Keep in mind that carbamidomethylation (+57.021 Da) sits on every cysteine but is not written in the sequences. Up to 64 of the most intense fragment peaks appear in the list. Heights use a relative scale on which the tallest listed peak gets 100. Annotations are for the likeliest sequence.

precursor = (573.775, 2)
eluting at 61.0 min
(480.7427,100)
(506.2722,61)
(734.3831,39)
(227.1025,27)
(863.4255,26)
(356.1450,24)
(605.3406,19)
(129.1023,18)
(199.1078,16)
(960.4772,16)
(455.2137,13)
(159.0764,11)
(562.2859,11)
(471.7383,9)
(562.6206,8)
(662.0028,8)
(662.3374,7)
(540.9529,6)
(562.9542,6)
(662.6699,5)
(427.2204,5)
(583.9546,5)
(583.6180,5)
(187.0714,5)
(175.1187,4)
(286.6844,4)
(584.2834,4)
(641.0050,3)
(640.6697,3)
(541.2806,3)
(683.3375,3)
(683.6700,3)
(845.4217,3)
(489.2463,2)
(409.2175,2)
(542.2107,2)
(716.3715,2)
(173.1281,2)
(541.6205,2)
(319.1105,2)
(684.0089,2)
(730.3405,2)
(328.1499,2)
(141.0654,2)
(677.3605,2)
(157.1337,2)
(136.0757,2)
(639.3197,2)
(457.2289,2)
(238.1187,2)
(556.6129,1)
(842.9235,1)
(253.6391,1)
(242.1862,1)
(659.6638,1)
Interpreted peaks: 159.0764 a2, 175.1187 y1, 187.0714 b2, 199.1078 int(PE-CO), 227.1025 int(PE), 356.1450 int(PEE), 409.2175 y3, 455.2137 int(PEEV), 471.7383 y8-H2O^2+, 480.7427 y8^2+, 489.2463 y4-NH3, 506.2722 y4, 542.2107 b5, 605.3406 y5, 716.3715 y6-H2O, 734.3831 y6, 845.4217 y7-H2O, 863.4255 y7, 960.4772 y8
Likeliest peptide: DAPEEVPSFR, very high, 99%
Share of listed intensity explained: 73%
Backbone bonds with an ion: 7 of 9
Source protein: Proto-oncogene tyrosine-protein kinase receptor Ret (RET, P07949)
Protein's organism: Homo sapiens
Observed mass: 1145.535 Da
Residues whose order the peaks leave open: D1-A2, S8-F9

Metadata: Organism: Homo sapiens. Sample details: material: cultured breast cancer cells. Enzyme used for proteolysis: trypsin. Fragmentation was carried out by HCD.